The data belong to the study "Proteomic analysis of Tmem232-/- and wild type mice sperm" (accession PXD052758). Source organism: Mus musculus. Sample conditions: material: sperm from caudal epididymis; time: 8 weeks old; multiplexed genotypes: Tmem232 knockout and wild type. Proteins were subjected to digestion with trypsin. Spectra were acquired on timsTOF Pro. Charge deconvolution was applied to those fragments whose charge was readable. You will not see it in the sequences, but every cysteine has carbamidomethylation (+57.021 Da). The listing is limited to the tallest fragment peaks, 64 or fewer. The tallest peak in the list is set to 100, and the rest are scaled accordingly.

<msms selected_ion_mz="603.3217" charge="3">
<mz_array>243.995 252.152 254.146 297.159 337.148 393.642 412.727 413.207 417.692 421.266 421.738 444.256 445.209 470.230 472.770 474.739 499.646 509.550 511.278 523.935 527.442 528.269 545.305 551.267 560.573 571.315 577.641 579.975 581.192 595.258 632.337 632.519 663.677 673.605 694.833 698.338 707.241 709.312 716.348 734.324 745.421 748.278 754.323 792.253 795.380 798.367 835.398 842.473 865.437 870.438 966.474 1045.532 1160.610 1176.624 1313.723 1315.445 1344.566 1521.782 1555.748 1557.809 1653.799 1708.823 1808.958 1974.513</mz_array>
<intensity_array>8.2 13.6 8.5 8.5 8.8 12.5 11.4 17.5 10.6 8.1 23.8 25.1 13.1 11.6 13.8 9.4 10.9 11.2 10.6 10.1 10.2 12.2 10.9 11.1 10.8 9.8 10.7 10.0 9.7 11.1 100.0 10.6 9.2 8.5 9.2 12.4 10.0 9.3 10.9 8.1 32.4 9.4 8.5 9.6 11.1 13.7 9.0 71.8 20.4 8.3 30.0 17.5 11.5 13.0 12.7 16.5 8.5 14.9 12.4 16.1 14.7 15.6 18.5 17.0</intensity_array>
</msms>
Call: IHIEKDETPLSTPTAR
ID confidence: 90%
Calculated mass: 1806.9476 Da
Backbone bonds with an ion: 7 of 15
From protein: Dachshund homolog 1 (Dach1, Q9QYB2)
Location: 564-579
Taxon: Mus musculus
Order not shown by the fragments: I1-H2, I3-E7, P13-R16
Matched peaks: {"632.34": "y6", "842.47": "y8", "745.42": "y7", "966.47": "b8", "444.26": "y4", "421.74": "y8 2+", "865.44": "b7", "1045.53": "b9-H2O", "1557.81": "y14", "1176.62": "b10", "528.27": "y5-NH3", "412.73": "y8-H2O 2+", "545.31": "y5", "474.74": "b8-H2O 2+"}